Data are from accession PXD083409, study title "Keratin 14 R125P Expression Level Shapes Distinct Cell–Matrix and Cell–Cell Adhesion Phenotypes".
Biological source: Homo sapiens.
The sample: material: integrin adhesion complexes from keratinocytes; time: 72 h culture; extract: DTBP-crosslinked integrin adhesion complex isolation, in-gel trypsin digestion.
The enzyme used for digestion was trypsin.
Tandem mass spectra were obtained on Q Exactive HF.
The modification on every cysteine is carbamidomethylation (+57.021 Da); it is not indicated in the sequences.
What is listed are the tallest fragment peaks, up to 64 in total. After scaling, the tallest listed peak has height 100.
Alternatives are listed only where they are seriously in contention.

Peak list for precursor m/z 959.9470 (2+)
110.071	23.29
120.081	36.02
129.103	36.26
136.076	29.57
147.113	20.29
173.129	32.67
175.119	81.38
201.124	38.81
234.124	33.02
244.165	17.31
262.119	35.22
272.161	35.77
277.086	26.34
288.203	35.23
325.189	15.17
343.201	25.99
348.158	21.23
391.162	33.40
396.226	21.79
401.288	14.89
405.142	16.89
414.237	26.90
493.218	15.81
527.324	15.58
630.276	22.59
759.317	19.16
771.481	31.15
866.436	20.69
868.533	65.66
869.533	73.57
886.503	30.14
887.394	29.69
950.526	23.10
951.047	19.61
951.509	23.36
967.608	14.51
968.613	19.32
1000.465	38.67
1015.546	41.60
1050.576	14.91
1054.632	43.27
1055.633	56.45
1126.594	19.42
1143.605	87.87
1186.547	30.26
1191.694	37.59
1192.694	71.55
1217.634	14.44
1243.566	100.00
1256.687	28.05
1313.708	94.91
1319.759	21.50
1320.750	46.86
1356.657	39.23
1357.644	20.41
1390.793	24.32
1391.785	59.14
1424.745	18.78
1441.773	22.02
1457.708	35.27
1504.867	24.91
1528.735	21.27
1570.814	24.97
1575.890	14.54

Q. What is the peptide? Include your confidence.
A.
* NFEATLGWLQEHACSR (0.99)

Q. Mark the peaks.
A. {"y1": 175.119, "y4": 493.218, "y5": 630.276, "y6": 759.317, "y8": 1000.465, "y9": 1186.547, "y10": 1243.566, "y11": 1356.657, "y12": 1457.708, "y13": 1528.735, "b2": 262.119, "b3": 391.162, "a2": 234.124, "internal-TLG": 272.161, "internal-ATLG": 343.201, "internal-FEA": 348.158, "imm H": 110.071, "imm F": 120.081}

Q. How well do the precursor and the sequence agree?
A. The theoretical value, m/z 959.9469, yields a relative error of +0.1 ppm.